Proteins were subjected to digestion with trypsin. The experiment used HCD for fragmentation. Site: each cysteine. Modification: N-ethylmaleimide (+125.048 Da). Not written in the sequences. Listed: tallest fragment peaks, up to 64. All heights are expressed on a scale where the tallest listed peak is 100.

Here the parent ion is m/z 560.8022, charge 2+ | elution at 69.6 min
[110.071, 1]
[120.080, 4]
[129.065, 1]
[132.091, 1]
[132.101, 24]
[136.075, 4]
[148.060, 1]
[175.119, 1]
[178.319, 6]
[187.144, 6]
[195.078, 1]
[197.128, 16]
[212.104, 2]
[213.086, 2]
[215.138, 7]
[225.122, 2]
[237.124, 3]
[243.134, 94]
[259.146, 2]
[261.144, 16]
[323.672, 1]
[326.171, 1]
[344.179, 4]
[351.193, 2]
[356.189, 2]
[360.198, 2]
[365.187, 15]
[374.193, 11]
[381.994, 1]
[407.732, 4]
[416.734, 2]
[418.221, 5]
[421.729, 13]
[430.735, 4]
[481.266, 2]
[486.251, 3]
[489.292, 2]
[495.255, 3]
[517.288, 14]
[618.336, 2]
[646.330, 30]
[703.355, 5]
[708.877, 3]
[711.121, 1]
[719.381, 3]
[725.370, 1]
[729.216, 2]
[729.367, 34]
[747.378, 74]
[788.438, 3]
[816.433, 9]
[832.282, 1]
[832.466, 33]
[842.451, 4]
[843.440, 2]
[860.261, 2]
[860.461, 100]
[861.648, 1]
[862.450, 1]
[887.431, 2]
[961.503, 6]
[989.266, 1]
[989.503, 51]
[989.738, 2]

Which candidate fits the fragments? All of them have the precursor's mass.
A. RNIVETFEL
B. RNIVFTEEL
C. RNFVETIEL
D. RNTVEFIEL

C, peptide RNFVETIEL. For the b and y ions, the match counts are 6 for A, 6 for B, 13 for C and 8 for D.

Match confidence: 99%
What each peak is: 132.101 is y1, 261.144 is y2, 418.221 is b3, 517.288 is b4, 259.146 is b4²⁺, 646.330 is b5, 323.672 is b5²⁺, 747.378 is b6, 374.193 is b6²⁺, 860.461 is b7, 430.735 is b7²⁺, 989.503 is b8, 495.255 is b8²⁺, 243.134 is y2-H2O, 729.367 is b6-H2O, 365.187 is b6-H2O²⁺, 842.451 is b7-H2O, 843.440 is b7-NH3, 421.729 is b7-H2O²⁺, 486.251 is b8-H2O²⁺, 489.292 is a4, 618.336 is a5, 719.381 is a6, 832.466 is a7, 961.503 is a8, 187.144 is internal TI-CO, 197.128 is internal TI-H2O, 215.138 is internal TI, 326.171 is internal ETI-H2O, 344.179 is internal ETI, 120.080 is imm F